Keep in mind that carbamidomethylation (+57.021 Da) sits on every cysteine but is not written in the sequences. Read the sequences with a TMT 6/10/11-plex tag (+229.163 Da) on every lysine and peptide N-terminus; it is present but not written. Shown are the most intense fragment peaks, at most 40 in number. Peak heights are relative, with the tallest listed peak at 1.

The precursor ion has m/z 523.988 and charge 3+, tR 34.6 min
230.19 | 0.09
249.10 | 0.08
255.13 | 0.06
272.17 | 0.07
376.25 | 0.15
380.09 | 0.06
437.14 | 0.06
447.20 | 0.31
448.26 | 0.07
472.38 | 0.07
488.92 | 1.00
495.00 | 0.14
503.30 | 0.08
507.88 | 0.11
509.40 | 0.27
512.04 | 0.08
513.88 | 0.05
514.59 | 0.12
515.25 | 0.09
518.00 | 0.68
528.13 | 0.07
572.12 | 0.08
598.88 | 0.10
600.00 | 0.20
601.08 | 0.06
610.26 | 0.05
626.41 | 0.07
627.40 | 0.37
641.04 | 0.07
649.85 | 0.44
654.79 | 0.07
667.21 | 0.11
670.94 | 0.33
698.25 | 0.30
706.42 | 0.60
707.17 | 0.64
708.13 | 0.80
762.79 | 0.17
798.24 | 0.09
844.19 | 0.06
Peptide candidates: {"SGPGVVNTKPR": "99%"}
Modified residues: only the fixed ones
Chemical formula: C63[13C]8H122N18[15N]2O19
Intensity explained: 27%
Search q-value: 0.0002
Protein match: Microtubule-associated protein 1S (Map1s, Q8C052)
Protein positions: 520-530
Measured neutral mass: 1568.942 Da
Stretches of unproven order: S1-G2, P3-G4, V6-K9
Peaks accounted for: y2 (272.17), y6 2+ (472.38), y9 2+ (598.88), b4 (528.13), b9 2+ (649.85), b10 2+ (698.25), y2-NH3 (255.13), b9-H2O 2+ (641.04), b5 or y10 2+ (627.40), parent-H2O 3+ (518.00)

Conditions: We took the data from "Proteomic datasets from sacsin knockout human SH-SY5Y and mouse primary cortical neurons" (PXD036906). Organism of origin: Mus musculus. Enzyme used for proteolysis: trypsin. The fragmentation method was CID. The fragment scans are low resolution (about ±0.5 m/z).